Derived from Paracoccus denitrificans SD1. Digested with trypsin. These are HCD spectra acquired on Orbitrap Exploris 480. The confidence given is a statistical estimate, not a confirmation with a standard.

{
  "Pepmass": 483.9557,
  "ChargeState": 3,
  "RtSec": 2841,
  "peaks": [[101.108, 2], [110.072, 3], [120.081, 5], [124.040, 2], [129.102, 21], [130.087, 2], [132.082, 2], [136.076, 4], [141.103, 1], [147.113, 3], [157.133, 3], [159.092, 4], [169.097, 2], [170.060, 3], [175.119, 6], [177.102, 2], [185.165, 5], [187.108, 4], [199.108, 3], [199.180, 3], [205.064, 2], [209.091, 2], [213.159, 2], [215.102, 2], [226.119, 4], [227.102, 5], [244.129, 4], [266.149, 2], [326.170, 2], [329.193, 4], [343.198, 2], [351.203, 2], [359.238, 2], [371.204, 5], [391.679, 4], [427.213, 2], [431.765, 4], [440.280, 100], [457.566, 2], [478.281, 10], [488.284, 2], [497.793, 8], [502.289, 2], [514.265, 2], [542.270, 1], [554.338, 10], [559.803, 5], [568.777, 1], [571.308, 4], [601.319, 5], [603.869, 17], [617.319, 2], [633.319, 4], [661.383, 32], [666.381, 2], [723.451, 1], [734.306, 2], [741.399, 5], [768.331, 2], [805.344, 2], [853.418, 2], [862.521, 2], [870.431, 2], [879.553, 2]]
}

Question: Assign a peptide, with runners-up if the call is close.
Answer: KDVLDPALLRPGR [almost certain]

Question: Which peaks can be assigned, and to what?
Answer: y1 at 175.119; y3 at 329.193; y8 at 879.553; y8++ at 440.280; y9++ at 497.793; y10++ at 554.338; y11++ at 603.869; y12++ at 661.383; b2 at 244.129; b3 at 343.198; b5 at 571.308; y8-NH3 at 862.521; y8-NH3++ at 431.765; b2-H2O at 226.119; b2-NH3 at 227.102; b3-NH3 at 326.170; a1 at 101.108; p-NH3+++ at 478.281; internal PA-CO at 141.103; internal PA at 169.097; internal VL-CO at 185.165; internal DV-CO at 187.108; internal VL at 213.159; internal DV at 215.102

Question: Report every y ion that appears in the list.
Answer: y1, y3, y8, y9, y10, y11 and y12.